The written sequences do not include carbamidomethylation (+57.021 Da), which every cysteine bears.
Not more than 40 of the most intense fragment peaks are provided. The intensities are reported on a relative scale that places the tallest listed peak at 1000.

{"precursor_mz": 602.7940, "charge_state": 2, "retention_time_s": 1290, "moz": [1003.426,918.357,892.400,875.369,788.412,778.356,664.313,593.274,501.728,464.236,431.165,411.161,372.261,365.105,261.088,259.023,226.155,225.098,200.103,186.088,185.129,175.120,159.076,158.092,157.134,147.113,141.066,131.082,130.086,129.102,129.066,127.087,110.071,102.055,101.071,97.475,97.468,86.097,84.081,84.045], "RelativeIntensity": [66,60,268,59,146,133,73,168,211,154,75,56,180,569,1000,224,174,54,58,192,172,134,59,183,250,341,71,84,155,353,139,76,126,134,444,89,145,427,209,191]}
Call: LAQNNAETSEK
P(correct): 0.99
Mods: none | Elemental formula: C48H81N15O21 | Calculated monoisotopic mass: 1203.5731 Da | Precursor mass error: +0.3 ppm | Cleavages seen: 7 of 10 | Order taken from the database: L1-A2, T8-E10
Peak identities:
imm(E-H2O)	84.045
imm(K-NH3)	84.081
imm(L/I)	86.097
imm(Q)	101.071
imm(E)	102.055
y1-H2O	129.102
y1-NH3	130.086
y1	147.113
a2	157.134
b2	185.129
y4	464.236
y9-H2O++	501.728
y5	593.274
y6	664.313
y7	778.356
y8-NH3	875.369
y8	892.400
y9-NH3	1003.426

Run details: This one is from Mus musculus. Recorded for this sample: genotype: wild type. Protease used: trypsin. Fragmentation by HCD; spectra measured on Q Exactive Plus.